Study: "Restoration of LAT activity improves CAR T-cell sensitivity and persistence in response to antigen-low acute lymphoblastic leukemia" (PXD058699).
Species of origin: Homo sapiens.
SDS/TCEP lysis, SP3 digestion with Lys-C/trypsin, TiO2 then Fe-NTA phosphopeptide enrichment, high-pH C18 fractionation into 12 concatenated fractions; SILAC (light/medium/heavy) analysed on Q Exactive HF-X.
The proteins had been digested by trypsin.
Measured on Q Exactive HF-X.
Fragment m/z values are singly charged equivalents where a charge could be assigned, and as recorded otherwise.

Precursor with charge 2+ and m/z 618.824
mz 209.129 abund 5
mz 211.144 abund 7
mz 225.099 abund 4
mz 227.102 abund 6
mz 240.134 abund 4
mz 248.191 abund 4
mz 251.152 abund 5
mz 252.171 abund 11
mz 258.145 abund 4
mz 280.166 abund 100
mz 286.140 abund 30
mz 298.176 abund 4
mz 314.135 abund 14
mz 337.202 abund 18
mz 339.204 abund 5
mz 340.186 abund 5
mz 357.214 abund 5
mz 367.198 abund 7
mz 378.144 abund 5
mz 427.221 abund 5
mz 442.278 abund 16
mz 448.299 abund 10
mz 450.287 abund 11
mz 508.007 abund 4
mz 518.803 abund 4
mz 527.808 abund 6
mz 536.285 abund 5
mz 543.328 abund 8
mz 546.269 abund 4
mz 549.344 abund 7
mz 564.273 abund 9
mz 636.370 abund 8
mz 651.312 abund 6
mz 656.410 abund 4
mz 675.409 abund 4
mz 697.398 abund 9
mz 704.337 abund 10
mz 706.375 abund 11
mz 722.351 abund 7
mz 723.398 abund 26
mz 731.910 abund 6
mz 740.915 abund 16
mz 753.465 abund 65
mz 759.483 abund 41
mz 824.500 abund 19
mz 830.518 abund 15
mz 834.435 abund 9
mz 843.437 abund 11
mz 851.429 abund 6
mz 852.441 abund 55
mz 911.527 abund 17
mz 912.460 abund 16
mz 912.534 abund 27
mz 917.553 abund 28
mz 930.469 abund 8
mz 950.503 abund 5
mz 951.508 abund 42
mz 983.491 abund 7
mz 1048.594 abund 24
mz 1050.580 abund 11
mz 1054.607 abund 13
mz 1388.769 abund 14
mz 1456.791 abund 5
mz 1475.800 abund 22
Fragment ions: a3 at 258.145; b3 at 286.140; y3 at 337.202; b4-H2O at 367.198; y4 at 450.287; y5 at 636.370; y6-NH3 at 706.375; y6 at 723.398; y7-H2O at 834.435; y7 at 852.441; y8 at 951.508; y9 at 1050.580
Top hit: ADVVESWIGEK[+4.0251]
P(correct): 99%
PTMs: a SILAC label on K11
Elemental formula: C55H81[2H]4N13O19
Intensity explained: 26%
Bonds covered: 7 of 10
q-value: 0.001
Protein: Spectrin alpha chain, non-erythrocytic 1 (SPTAN1, Q13813)
Position in protein: 1985-1995
Stretches of unproven order: A1-D2, G9-K11